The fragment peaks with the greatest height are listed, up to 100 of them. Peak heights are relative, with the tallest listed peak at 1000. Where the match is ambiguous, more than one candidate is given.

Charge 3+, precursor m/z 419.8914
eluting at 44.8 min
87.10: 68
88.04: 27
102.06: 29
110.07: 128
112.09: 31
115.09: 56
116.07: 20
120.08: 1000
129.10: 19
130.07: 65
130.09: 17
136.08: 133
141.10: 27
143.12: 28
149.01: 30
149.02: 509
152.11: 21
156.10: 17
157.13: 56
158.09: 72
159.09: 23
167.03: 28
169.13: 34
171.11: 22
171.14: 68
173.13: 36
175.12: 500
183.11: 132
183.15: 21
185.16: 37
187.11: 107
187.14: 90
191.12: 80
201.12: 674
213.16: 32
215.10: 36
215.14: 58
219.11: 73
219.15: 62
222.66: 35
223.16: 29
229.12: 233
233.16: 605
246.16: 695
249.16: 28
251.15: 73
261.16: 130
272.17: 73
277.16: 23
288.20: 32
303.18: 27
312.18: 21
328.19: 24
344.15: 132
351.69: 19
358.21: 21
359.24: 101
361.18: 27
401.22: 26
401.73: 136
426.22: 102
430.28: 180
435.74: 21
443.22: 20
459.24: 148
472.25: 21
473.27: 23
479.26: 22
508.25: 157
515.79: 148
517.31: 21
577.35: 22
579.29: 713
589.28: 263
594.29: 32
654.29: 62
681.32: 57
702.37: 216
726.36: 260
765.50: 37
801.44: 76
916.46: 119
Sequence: HLLDDSFALAR
Reliability: 99%
Other candidates: none
Modified residues: none
Matched intensity: 32%
Backbone bonds with an ion: 8 of 10
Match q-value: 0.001
From protein: PhlF, transcriptional repressor of 2, 4-DAPG biosynthesis, TetR family (FRAAL3321, Q0RKJ3)
Location: 97-107
Taxon: Frankia alni
Measured neutral mass: 1256.652 Da
Stretches of unproven order: H1-L2, L3-D4
Peaks accounted for: immonium D 88.04, immonium H 110.07, immonium R-NH3 112.09, immonium F 120.08, y1-NH3 158.09, y1 175.12, a2 223.16, y2 246.16, b2 251.15, internal LDD 344.15, y3 359.24, y4 430.28, b4 479.26, y5 577.35, b5 594.29, b6 681.32

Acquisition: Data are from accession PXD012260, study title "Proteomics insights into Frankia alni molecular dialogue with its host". This sample is of Frankia alni ACN14a origin. Sample conditions: strain: ACN14a. The enzyme used for digestion was trypsin. The experiment used Q Exactive as its mass spectrometer.